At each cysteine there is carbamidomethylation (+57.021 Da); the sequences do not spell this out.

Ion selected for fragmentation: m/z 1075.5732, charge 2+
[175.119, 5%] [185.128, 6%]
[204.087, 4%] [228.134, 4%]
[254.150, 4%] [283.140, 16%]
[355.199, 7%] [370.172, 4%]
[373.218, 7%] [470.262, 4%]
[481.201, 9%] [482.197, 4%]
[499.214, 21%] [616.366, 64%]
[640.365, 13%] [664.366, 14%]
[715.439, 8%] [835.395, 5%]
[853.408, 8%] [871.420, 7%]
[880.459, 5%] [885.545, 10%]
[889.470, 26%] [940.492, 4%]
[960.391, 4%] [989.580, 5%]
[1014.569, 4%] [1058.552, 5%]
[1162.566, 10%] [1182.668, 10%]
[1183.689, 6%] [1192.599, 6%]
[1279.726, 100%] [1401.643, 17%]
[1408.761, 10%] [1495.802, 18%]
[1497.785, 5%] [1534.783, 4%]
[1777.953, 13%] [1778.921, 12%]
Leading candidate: LASTPGQSEPPAEGLVPTSALK (99%)
PTMs: none
Calculated monoisotopic mass: 2149.1267 Da
Error: +2.4 ppm
Backbone bonds with an ion: 11 of 21
Order not fixed by the main ion series: L1-A2, S3-T4, G6-Q7, P11-A12, G14-L15, P17-K22
Ion assignments: b2 = 185.128, b3-H2O = 254.150, internal PGQ = 283.140, b4-H2O = 355.199, internal PGQS = 370.172, b5 = 470.262, internal PGQSE = 499.214, y6 = 616.366, y13^2 = 640.365, y7 = 715.439, b9-H2O = 853.408, b9 = 871.420, y18-H2O^2 = 880.459, y9 = 885.545, y18^2 = 889.470, y10 = 1014.569, y12 = 1182.668, y13 = 1279.726, y14 = 1408.761, y15 = 1495.802, b16 = 1534.783, y18 = 1777.953

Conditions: The specimen is from Nasonia vitripennis. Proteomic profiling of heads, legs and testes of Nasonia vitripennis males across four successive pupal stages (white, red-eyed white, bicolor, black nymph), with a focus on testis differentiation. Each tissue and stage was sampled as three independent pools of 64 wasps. Protease for the digest: trypsin. Spectra from Q Exactive HF.